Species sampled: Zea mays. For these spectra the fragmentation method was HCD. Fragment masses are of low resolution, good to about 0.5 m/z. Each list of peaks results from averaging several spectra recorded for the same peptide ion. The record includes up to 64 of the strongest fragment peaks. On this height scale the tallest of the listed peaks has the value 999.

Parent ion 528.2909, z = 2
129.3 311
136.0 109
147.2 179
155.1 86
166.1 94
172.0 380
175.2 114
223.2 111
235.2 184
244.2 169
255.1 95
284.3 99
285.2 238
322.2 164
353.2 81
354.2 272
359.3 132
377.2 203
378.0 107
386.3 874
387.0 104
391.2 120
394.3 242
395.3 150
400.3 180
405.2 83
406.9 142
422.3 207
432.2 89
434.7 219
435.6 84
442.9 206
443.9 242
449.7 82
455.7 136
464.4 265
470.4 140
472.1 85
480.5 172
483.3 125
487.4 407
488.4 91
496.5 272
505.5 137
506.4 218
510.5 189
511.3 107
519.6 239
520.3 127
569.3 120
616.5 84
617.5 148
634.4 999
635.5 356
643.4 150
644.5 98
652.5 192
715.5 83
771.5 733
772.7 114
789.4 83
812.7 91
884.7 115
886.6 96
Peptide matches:
#1 GNLHFSRPK (99%)
Elemental formula: C47H74N16O12 | Order not fixed by the main ion series: G1-N2
Interpreted peaks:
129.3	y1-18
147.2	y1
155.1	b2-17
172.0	b2
244.2	y2
285.2	b3
386.3	y6(2+)
400.3	y3
422.3	b4
442.9	y7(2+)
470.4	y4-17
487.4	y4
488.4	y4 13C
519.6	precursor-18(2+)
569.3	b5
634.4	y5
635.5	y5 13C
771.5	y6
772.7	y6 13C
884.7	y7